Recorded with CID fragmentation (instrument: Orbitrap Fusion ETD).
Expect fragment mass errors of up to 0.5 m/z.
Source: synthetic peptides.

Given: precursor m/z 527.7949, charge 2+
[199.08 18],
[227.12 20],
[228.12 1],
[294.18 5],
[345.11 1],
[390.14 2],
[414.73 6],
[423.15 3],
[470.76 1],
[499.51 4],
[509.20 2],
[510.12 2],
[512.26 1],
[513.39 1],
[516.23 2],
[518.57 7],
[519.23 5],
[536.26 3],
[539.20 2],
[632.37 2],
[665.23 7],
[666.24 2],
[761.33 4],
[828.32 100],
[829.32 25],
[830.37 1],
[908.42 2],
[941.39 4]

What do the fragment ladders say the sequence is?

The neutral mass is 1053.575 Da for the 2+ precursor at m/z 527.7949.

Reading from the C-terminal end, the y series starts at water plus a proton (19.018):
y2 294.18: +275.16 = possibly C(+57.02) + D, or F + K/Q, or K/Q + M(+15.99) (order not shown)
y3 423.15: +128.97 = E
y4 536.26: +113.11 = L/I
y5 665.23: +128.97 = E
y6 828.32: +163.09 = Y
y7 941.39: +113.07 = L/I
What remains between the final y ion and the whole peptide (MH+)? 113.19 = L/I

The b-ion series, read from the N-terminus, with a start of 1.007 (one proton):
b2 227.12: +226.11 = possibly E + P, or L/I + L/I (order not shown)
b3 390.14: +163.02 = Y
b5 632.37: +242.23 = possibly E + L/I, or K/Q + N (order not shown)
b6 761.33: +128.96 = E
b7 908.42: +147.09 = F
Whole peptide (MH+, less water) minus the last b ion: 128.15 = K/Q

The match is ILYELEFK (calculated mass 1053.575 Da). These steps cannot tell L from I or K from Q.

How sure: very strong
Explained peaks: 199.08 (a2+), 227.12 (b2+), 294.18 (y2+), 390.14 (b3+), 414.73 (y6++), 423.15 (y3+), 536.26 (y4+), 632.37 (b5+), 665.23 (y5+), 666.24 (y5+ M+1), 761.33 (b6+), 828.32 (y6+), 829.32 (y6+ M+1), 908.42 (b7+), 941.39 (y7+)